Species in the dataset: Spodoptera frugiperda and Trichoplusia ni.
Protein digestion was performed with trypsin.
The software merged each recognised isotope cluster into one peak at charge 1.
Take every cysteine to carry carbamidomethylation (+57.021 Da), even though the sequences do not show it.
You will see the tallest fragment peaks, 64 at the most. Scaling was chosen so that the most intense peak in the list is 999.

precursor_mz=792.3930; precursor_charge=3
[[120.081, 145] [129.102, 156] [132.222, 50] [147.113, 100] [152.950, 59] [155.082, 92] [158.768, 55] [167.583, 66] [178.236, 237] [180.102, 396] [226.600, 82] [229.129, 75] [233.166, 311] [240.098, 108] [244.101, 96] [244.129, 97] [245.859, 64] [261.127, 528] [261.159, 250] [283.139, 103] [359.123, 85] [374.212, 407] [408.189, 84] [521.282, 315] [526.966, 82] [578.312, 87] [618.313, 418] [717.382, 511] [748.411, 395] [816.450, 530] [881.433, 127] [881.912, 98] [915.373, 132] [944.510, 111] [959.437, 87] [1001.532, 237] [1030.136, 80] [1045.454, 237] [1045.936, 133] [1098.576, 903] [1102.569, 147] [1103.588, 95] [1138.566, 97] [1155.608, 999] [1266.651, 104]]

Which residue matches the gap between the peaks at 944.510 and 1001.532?
The peaks are 57.022 apart, matching glycine (G) with residue mass 57.021.

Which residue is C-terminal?
Lysine, written K.

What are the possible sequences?
* IM(ox)LFLGGPCSQGPGQVVNDELK (confident, 99%)

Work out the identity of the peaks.
1155.608	y11
1098.576	y10
816.450	y7
261.127	b2
717.382	y6
618.313	y5
374.212	b3
748.411	b7
521.282	b4
233.166	internal LF-CO
261.159	internal LF
1001.532	y9
129.102	y1-H2O
120.081	Imm-F
944.510	y8
283.139	internal QGP
147.113	y1
155.082	internal GP
578.312	y11++
359.123	internal NDE

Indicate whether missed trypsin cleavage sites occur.
No missed cleavages.